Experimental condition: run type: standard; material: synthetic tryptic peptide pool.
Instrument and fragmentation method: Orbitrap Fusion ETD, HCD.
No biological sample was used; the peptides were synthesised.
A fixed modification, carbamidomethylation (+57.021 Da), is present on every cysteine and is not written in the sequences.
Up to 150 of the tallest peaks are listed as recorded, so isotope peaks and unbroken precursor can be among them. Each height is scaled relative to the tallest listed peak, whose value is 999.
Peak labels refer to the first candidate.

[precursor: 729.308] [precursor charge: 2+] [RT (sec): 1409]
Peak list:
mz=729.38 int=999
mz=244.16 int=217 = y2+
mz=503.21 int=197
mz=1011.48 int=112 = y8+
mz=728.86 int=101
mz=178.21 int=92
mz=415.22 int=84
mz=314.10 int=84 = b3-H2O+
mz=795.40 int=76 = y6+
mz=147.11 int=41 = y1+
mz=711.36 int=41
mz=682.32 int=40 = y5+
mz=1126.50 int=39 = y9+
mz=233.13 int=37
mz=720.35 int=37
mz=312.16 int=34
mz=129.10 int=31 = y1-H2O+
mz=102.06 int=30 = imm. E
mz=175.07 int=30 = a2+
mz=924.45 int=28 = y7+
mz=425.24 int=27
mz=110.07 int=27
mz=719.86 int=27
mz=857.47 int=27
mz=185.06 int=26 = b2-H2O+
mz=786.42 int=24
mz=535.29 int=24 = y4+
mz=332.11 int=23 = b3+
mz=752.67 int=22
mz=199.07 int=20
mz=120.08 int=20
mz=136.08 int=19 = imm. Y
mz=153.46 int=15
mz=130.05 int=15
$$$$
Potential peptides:
* DSEDSELM[Oxidation]YQPK 0.99
Modifications: oxidation on M8; Elemental formula: C60H92N14O26S; Intensity explained: 31%; Neutral mass: 1456.601 Da